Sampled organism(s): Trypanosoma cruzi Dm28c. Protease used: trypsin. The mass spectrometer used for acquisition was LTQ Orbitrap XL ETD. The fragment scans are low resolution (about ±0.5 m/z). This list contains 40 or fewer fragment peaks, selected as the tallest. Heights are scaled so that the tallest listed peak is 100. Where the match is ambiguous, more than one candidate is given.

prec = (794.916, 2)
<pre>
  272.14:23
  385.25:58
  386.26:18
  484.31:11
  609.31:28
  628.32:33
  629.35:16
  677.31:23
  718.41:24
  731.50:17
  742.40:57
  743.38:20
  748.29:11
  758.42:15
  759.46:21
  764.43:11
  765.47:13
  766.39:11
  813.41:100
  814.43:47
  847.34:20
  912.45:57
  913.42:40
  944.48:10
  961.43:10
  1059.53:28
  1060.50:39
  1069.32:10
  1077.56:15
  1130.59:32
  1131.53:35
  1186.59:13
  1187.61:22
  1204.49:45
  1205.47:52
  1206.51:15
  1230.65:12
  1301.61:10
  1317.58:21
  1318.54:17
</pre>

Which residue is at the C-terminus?
Arginine, written R.

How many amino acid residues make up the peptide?
Number of residues: 16.

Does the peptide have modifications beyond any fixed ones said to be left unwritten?
Yes, modified as follows: carbamidomethylation on C4.

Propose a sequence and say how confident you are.
AAGC(cam)VAFVANGSVLPR, probability 99%

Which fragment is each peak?
272.14: y2
385.25: y3
484.31: y4
628.32: y6
742.40: y7
813.41: y8
912.45: y9
1059.53: y10
1130.59: y11
759.46: y15++
677.31: b7
847.34: b9
961.43: b10
1204.49: b13
1317.58: b14
944.48: b10-NH3
1186.59: b13-H2O
748.29: a8
386.26: y3 13C
629.35: y6 13C
743.38: y7 13C
814.43: y8 13C
913.42: y9 13C
1318.54: b14 13C